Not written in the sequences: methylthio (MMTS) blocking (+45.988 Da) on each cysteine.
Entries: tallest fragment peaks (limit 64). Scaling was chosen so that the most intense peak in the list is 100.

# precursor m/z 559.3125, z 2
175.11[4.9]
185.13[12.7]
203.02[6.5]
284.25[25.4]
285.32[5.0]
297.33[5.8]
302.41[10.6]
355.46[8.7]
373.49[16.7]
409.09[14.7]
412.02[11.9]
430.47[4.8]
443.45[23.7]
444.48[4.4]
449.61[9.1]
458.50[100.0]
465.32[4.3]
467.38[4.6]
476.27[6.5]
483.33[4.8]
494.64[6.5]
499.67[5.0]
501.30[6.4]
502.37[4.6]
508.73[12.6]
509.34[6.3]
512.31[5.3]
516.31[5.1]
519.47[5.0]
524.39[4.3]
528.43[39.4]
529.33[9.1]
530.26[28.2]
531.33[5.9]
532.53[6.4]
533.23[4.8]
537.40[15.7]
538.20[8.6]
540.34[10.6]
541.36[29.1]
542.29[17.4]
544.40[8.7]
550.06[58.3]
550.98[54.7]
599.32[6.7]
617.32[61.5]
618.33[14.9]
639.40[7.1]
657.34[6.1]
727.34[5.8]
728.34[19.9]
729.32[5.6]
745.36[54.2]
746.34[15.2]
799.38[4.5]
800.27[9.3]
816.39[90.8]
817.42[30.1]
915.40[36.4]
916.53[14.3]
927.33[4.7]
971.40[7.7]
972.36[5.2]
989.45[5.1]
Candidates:
1. TTVAQSSPAKK (99%)
Mods: none
Formula: C47H84N14O17
Cleavages seen: 8 of 10
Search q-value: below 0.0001
Protein match: Nucleolin-like protein (BEMITA_LOCUS8247, A0A7S5LJW4)
Location: 13-23
Observed mass: 1116.610 Da
Order taken from the database: P8-K10
Assignments: 175.11 a2, 185.13 b2-H2O, 203.02 b2, 284.25 b3-H2O, 373.49 y7++, 443.45 y4, 444.48 y4 M+1, 458.50 y9++, 483.33 b5-H2O, 501.30 b5, 508.73 y10++, 512.31 y5-H2O, 530.26 y5, 531.33 y5 M+1, 550.06 precursor-H2O++, 599.32 y6-H2O, 617.32 y6, 618.33 y6 M+1, 657.34 b7-H2O, 727.34 y7-H2O, 728.34 y7-NH3, 729.32 y7-NH3 M+1, 745.36 y7, 746.34 y7 M+1, 799.38 y8-NH3, 816.39 y8, 817.42 y8 M+1, 915.40 y9, 916.53 y9 M+1, 971.40 b10, 972.36 b10 M+1

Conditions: Source organism: Bemisia tabaci. Conditions of this sample: material: whole adult insects; medium: cotton seedlings. Digestion was done with trypsin. Recorded on LTQ Orbitrap Velos. Fragment m/z values are accurate only to about 0.5.